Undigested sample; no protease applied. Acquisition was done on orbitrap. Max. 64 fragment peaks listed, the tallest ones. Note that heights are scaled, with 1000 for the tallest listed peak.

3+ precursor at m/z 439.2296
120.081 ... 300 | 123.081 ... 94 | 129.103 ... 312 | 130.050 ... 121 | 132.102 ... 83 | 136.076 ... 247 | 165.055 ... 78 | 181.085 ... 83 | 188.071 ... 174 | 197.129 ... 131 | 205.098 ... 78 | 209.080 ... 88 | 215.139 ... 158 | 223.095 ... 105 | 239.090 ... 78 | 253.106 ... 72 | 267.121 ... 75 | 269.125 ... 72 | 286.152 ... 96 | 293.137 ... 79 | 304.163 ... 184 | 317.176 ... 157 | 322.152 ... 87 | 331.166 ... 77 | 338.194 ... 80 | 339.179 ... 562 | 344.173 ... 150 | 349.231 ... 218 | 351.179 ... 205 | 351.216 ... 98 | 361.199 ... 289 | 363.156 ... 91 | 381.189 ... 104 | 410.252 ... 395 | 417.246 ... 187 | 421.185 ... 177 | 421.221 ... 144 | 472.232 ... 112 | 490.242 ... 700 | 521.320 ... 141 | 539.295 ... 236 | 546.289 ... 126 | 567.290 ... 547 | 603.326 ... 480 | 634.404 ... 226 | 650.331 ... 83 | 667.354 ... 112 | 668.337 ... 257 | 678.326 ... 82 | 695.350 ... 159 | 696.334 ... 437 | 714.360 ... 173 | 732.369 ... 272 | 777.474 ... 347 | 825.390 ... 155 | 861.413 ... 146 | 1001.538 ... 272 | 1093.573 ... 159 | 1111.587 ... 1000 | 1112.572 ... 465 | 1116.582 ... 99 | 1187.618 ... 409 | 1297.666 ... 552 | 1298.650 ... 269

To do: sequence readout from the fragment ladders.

For the precursor at m/z 439.2296 in charge state 3+, the neutral mass is 1314.667 Da.

y series, C-terminal residue first, counted from water plus a proton (19.018):
y1 205.098: +186.080 = W
y2 361.199: +156.101 = R
y3 490.242: +129.043 = E
y4 603.326: +113.084 = L/I
y5 732.369: +129.043 = E
y6 861.413: +129.044 = E
y8 1116.582: +255.169 = a gap consistent with R + V
y9 1187.618: +71.036 = A
Final y -> MH+: 128.06 = Q

Putting the steps together: QA[gap 255.169]EELERW. This is not a full sequence. Read L as L or I.

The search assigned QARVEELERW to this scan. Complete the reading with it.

255.169: RV, 255.170 by calculation
Total: 1314.668 Da calculated, 1314.667 Da from the precursor.

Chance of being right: 99%
Fragment annotation: y1 = 205.10; internal-ER = 286.15; b3-H2O = 338.19; b3-NH3 = 339.18; y2-NH3 = 344.17; y2 = 361.20; y3-H2O = 472.23; y3 = 490.24; b5-NH3 = 567.29; y4 = 603.33; b6-H2O = 695.35; b6-NH3 = 696.33; y5-H2O = 714.36; y5 = 732.37; y6 = 861.41; b9-H2O = 1093.57; b9 = 1111.59; y8 = 1116.58; y9 = 1187.62